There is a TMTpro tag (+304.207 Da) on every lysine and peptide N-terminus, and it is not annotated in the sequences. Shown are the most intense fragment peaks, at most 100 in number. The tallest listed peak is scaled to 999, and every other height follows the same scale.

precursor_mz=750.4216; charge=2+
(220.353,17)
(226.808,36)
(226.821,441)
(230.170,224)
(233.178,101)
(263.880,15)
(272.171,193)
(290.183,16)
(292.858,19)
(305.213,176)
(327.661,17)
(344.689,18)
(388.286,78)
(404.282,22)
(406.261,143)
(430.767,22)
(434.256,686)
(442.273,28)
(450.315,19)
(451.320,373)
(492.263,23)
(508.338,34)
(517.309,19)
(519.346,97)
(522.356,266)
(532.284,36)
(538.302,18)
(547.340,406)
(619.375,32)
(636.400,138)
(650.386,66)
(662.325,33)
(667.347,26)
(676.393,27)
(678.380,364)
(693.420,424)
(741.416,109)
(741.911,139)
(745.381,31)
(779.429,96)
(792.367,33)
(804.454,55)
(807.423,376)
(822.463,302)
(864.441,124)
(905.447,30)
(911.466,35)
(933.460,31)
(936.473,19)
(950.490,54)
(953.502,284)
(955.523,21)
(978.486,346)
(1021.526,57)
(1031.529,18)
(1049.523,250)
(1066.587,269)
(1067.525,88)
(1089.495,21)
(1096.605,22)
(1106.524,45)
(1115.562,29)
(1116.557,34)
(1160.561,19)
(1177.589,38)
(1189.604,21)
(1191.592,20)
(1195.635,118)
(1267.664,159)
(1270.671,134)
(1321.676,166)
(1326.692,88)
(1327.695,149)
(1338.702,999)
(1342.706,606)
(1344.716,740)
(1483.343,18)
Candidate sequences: {"ELMEGNAK": "99%"}
Modifications: only the fixed ones
Chemical formula: C52[13C]14H112N12[15N]4O20S
Monoisotopic mass: 1498.8311 Da
Error: -1.6 ppm
Share of listed intensity explained: 52%
Measured neutral mass: 1498.829 Da
Peak labels: 305.21 [intact tag], 406.26 [a1], 434.26 [b1], 451.32 [y1], 519.35 [a2], 522.36 [y2], 547.34 [b2], 619.38 [y3-NH3], 636.40 [y3], 650.39 [a3], 676.39 [y4-NH3], 678.38 [b3], 693.42 [y4], 741.42 [precursor-H2O++], 741.91 [precursor-NH3++], 779.43 [a4], 804.45 [y5-H2O], 807.42 [b4], 822.46 [y5], 864.44 [b5], 936.47 [y6-NH3], 950.49 [a6], 953.50 [y6], 978.49 [b6], 1021.53 [a7], 1049.52 [b7], 1066.59 [y7]

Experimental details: The digestion used trypsin. Mass spectrometer: Orbitrap Fusion Lumos.